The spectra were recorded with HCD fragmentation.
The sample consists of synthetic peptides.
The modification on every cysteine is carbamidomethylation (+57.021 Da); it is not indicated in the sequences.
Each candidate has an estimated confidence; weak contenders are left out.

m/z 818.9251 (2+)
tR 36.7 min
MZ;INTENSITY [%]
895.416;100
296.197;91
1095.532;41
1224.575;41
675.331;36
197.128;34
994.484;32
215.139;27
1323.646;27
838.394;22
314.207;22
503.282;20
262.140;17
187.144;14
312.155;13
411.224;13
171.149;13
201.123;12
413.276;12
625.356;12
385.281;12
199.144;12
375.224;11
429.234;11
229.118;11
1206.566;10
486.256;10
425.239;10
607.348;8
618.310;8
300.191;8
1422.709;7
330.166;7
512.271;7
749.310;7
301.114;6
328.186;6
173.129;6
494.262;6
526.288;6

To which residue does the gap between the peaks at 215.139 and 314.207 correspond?
A residue mass of 99.068, that of valine (V), matches the observed gap of 99.068.

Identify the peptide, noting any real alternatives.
{"LTVVETVGYGDQIDK": "99%"}

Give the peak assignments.
262.14 (y2), 375.22 (y3), 503.28 (y4), 618.31 (y5), 675.33 (y6), 838.39 (y7), 895.42 (y8), 994.48 (y9), 1095.53 (y10), 1224.58 (y11), 1323.65 (y12), 1422.71 (y13), 215.14 (b2), 314.21 (b3), 413.28 (b4), 486.26 (y4-NH3), 1206.57 (y11-H2O), 197.13 (b2-H2O), 296.20 (b3-H2O), 625.36 (b6-H2O), 187.14 (a2), 385.28 (a4), 171.15 (internal VV-CO), 173.13 (internal TV-CO), 199.14 (internal VV), 201.12 (internal TV), 229.12 (internal VE), 300.19 (internal TVV), 301.11 (internal GDQ), 312.16 (internal VET-H2O), 328.19 (internal VVE), 330.17 (internal VET), 429.23 (internal TVVE)